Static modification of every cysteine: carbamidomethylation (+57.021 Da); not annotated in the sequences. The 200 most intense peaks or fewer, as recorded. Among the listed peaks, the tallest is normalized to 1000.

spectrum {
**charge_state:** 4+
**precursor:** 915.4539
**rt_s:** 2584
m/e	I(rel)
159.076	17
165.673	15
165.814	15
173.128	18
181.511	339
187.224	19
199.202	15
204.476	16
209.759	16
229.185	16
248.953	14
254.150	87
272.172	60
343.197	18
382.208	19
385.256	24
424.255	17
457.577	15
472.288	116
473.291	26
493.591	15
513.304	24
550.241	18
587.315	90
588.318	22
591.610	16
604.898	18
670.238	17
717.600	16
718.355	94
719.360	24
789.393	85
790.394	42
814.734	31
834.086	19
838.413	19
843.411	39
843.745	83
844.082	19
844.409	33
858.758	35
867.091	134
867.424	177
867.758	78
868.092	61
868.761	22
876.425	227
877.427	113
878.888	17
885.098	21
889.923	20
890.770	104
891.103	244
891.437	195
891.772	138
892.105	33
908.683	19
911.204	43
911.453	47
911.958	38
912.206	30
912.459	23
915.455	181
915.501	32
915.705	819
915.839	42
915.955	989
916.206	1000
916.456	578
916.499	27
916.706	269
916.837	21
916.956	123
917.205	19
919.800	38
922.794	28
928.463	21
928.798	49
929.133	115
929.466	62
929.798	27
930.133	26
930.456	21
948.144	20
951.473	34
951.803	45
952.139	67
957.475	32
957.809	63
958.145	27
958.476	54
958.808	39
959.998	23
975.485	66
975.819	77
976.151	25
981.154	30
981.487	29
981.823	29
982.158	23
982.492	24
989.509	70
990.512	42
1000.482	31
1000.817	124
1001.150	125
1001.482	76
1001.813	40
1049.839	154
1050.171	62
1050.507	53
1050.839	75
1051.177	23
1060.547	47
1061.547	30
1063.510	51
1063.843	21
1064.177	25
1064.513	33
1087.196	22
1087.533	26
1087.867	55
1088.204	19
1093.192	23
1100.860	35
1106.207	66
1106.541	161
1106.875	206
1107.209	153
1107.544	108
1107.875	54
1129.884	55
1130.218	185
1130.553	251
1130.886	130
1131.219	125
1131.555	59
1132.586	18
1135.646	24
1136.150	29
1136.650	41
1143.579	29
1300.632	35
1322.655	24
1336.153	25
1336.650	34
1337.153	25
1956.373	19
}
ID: ASIAGLFPNRDCFTLVRPMHDEAALSAMDSLPR
Conf.: 0.99
Formula: C158H252N46O48S3; Calculated mass: 3657.7854 Da; Mass error: +0.3 ppm; Intensity explained: 40%; Bond coverage: 16 of 32; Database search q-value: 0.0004; Protein: GB1/RHD3-type G domain-containing protein (CHLRE_11g467610v5, A0A2K3D7F2); Residues: 222-254; Residues the ladder does not order: A1-S2, I3-A4, P8-R17, P18-E22, P32-R33
Peak labels:
b31+++ 13C2 1130.553
b24+++ 13C 891.103
y8 876.425
y29+++ 13C2 1106.875
b24+++ 13C2 891.437
b31+++ 13C 1130.218
parent++++ 915.455
b23+++ 13C 867.424
y29+++ 13C 1106.541
y29+++ 13C3 1107.209
b24+++ 13C3 891.772
b23+++ 867.091
b31+++ 13C3 1130.886
y4 472.288
b25+++ 13C2 929.133
y8 13C 877.427
b24+++ 890.770
y6 718.355
y5 587.315
b3-H2O 254.150
y7 789.393
b22+++ 13C 843.745
b23+++ 13C2 867.758
y9 989.509
y29+++ 1106.207
b26+++ 13C 957.809
b25+++ 13C3 929.466
b23+++ 13C3 868.092
y2 272.172
y28+++ 13C2 1087.867
b31+++ 1129.884
b26+++ 13C3 958.476
b25+++ 13C 928.798
parent-NH3++++ 13C 911.453
y10 1060.547
parent-NH3++++ 911.204
y7 13C 790.394
y9 13C 990.512
b22+++ 843.411
b26+++ 957.475
y26+++ 1000.482
y10 13C 1061.547
b27+++ 981.154
b27+++ 13C 981.487
b27+++ 13C2 981.823
b26+++ 13C2 958.145
y28+++ 13C 1087.533
y4 13C 473.291
b6 513.304
y6 13C 719.360
y3 385.256
b17++ 959.998
b27+++ 13C3 982.158
y5 13C 588.318
y28+++ 1087.196
b25+++ 928.463
b22+++ 13C2 844.082
b5-H2O 382.208
y28+++ 13C3 1088.204
b4 343.197
b2 159.076

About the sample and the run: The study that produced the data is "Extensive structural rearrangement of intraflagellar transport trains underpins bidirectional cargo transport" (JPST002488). Sample organism: Chlamydomonas reinhardtii. Sample details: strain: CC-4422 (dhc1b-3, mt+); genotype: dhc1b-3 temperature-sensitive dynein-2 heavy chain mutant; material: cilia; treatment: 34 °C for 10 hours, in situ DSSO cross-linking; medium: Tris-acetate-phosphate (TAP); extract: DSSO cross-linked peptides, size exclusion chromatography fraction; fraction: SEC A4. Cleavage enzyme: trypsin. Recorded on Orbitrap Eclipse.